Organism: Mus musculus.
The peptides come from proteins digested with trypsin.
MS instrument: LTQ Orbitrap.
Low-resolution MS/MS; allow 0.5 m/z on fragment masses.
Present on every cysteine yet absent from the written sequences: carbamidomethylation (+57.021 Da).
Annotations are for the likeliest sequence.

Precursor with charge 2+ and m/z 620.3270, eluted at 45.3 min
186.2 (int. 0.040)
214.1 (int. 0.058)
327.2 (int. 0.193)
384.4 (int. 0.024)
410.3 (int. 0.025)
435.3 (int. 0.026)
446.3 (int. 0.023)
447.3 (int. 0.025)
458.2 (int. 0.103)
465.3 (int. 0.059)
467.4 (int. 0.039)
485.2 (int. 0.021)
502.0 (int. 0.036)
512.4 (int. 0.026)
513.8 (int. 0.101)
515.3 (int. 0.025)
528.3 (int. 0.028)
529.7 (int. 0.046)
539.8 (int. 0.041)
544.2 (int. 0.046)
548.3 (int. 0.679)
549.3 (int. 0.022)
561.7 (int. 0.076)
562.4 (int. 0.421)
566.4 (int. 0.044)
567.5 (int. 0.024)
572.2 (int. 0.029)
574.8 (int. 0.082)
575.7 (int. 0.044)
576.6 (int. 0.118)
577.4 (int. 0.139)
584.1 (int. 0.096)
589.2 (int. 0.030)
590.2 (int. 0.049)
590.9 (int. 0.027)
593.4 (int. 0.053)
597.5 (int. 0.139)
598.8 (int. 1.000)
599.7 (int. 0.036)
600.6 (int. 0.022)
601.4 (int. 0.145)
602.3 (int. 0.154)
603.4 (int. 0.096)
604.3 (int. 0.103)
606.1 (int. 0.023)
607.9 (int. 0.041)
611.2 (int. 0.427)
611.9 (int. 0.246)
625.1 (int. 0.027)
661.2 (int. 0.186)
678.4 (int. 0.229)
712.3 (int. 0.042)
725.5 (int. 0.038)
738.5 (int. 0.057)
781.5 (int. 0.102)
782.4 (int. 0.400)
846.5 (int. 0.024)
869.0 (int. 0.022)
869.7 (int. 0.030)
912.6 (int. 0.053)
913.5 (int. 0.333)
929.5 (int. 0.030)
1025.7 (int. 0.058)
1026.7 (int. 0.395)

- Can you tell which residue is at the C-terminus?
  K (lysine).

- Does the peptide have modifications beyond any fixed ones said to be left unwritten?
  Yes - a heavy SILAC label on K12.

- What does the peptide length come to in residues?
  12 residues.

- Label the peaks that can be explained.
  465.3	y(5)
562.4	y(6)
782.4	y(8)
913.5	y(9)
1026.7	y(10)
513.8	y(10)²⁺
214.1	b(2)
327.2	b(3)
458.2	b(4)
678.4	b(6)
929.5	b(9)
447.3	y(5)-H2O
601.4	y(7)-H2O
602.3	y(7)-NH3
604.3	b(5)-NH3
661.2	b(6)-NH3
186.2	a(2)
593.4	a(5)
611.2	parent-H2O²⁺

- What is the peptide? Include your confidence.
  NVLMYGPPGTGK[Label:13C(6)] - 0.99